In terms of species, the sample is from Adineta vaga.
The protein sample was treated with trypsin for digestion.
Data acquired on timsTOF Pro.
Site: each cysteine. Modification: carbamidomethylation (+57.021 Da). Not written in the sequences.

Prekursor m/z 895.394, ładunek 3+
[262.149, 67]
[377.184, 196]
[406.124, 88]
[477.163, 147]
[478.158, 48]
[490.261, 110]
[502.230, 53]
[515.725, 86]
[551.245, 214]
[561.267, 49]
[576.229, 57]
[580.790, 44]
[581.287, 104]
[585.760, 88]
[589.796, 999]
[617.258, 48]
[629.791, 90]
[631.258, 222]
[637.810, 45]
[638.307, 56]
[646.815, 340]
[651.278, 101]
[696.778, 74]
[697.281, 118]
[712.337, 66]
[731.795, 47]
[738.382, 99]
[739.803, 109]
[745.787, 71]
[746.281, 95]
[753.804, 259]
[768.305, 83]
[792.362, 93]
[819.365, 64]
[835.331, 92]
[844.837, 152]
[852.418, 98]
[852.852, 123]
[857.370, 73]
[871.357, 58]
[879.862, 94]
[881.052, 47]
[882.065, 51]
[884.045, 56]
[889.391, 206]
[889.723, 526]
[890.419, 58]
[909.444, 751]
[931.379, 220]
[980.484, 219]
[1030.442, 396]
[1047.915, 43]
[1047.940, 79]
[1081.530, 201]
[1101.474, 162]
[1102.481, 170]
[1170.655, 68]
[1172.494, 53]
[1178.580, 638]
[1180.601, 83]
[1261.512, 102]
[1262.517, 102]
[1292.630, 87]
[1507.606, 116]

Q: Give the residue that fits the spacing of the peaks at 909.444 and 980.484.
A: The spacing comes out at 71.040. That corresponds to alanine (A), residue mass 71.037.

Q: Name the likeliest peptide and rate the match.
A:
#1 DIHNCQYVACMNPTAGNFTIDSR (99%)

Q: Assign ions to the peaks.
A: 589.796: y11++, 909.444: y8, 1178.580: y11, 889.723: precursor-NH3+++, 1030.442: b8, 646.815: y12++, 753.804: b12++, 631.258: b10++, 931.379: b7, 980.484: y9, 551.245: b9++, 889.391: precursor-H2O+++, 1081.530: y10, 377.184: y3, 1102.481: b9 isotope, 1101.474: b9, 477.163: internal-ACMN, 852.852: b14++, 697.281: b11++ isotope, 490.261: y4, 581.287: y11-NH3++, 1262.517: b10 isotope, 1261.512: b10, 738.382: y6, 852.418: y7, 879.862: b15-NH3++, 792.362: y14++, 406.124: internal-CMN, 1292.630: y12, 515.725: b8++, 768.305: b6, 696.778: b11++, 262.149: y2, 712.337: y13++, 819.365: y15-NH3++, 638.307: y12-NH3++, 637.810: y12-H2O++, 580.790: y11-H2O++

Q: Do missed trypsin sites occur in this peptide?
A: No site was missed.

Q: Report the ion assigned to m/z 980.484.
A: The ion y9 accounts for m/z 980.484: the last 9 residues (AGNFTIDSR), charge 1+.

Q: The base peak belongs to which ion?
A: Ion y11++ is the peak at m/z 589.796: the last 11 residues (PTAGNFTIDSR), charge 2+.

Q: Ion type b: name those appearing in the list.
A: b6, b7, b8, b9, b10, b11, b12 and b14.